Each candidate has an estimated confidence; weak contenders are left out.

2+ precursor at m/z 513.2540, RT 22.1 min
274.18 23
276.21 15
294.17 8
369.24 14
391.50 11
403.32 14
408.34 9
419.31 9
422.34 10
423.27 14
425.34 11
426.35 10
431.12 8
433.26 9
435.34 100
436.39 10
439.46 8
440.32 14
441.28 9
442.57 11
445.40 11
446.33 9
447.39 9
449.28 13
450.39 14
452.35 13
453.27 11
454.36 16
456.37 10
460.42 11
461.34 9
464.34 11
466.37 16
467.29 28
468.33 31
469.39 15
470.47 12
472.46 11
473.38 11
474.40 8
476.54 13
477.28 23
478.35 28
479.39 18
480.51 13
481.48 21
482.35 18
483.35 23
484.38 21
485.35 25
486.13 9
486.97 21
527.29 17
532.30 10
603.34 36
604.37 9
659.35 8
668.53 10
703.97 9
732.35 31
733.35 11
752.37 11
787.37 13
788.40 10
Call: GVHEAEEVR - secure, 99%
Formula: C42H68N14O16 | Mass error: -0.3 ppm | Intensity explained: 28% | Bonds covered: 6 of 8 | Protein: Vacuolar ATP synthase subunit B (TCDM_06394, V5BGR0) | Species: Trypanosoma cruzi | Observed mass: 1024.493 Da
Peak annotations: y2 at 274.18 | y3 at 403.32 | y4 at 532.30 | y5 at 603.34 | y6 at 732.35 | y7++ at 435.34 | b3 at 294.17 | b4 at 423.27 | b7 at 752.37 | b3-H2O at 276.21 | y5 13C at 604.37 | y6 13C at 733.35

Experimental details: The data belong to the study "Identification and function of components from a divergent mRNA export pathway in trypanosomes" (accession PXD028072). Organism: Trypanosoma cruzi Dm28c. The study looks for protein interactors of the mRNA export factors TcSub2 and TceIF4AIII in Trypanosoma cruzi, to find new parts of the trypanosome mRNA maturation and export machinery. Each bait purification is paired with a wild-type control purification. Recorded for this sample: strain: Dm28c; genotype: wild type. The protein sample was treated with trypsin for digestion. Mass spectrometer: LTQ Orbitrap XL ETD. Fragments were measured at unit resolution, so match them within 0.5 m/z.